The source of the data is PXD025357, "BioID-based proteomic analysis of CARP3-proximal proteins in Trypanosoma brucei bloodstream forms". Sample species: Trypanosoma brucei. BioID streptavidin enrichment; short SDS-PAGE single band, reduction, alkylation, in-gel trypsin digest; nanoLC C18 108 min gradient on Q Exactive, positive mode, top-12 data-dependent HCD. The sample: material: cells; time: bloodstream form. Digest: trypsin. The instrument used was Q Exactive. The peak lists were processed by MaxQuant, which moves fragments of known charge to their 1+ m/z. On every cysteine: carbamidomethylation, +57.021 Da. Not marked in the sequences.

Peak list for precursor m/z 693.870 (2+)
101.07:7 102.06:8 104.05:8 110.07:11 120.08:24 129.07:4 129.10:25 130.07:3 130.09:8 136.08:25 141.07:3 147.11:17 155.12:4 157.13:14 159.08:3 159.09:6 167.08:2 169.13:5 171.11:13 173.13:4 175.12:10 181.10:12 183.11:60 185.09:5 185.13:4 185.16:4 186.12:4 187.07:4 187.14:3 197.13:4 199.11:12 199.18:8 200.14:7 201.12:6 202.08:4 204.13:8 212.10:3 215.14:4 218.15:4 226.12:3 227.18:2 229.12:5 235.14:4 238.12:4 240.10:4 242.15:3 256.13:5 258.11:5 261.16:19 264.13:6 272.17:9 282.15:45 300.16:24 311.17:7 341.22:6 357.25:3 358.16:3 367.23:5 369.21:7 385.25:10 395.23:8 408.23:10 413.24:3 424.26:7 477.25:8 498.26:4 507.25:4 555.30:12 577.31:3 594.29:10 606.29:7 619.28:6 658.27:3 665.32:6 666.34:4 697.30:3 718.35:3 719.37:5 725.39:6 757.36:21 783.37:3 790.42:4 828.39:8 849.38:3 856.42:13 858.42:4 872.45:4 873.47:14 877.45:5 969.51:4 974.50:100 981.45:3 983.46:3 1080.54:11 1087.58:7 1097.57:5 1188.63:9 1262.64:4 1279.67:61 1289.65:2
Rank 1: PTTLPSAIECVAK
Reliability: firm
Alternative assignments: nothing close
Theoretical neutral mass: 1385.7225 Da; Intensity explained: 39%; Backbone bonds with an ion: 10 of 12; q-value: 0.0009; Source protein: Uncharacterized protein (Tb07.13M20.330, Q57YB4); Protein positions: 120-132; Measured neutral mass: 1385.725 Da; Stretches of unproven order: P1-T2, C10-V11
Annotation: 147.11 -> y1, 218.15 -> y2, 477.25 -> y4, 606.29 -> y5, 719.37 -> y6, 790.42 -> y7, 877.45 -> y8, 974.50 -> y9, 1087.58 -> y10, 1188.63 -> y11, 199.11 -> b2, 300.16 -> b3, 413.24 -> b4, 129.10 -> y1-H2O, 130.09 -> y1-NH3, 200.14 -> y2-H2O, 201.12 -> y2-NH3, 181.10 -> b2-H2O, 282.15 -> b3-H2O, 395.23 -> b4-H2O, 171.11 -> a2, 385.25 -> a4, 238.12 -> int PSA-H2O, 256.13 -> int PSA, 369.21 -> int LPSA, 498.26 -> int PSAIE, 102.06 -> E immonium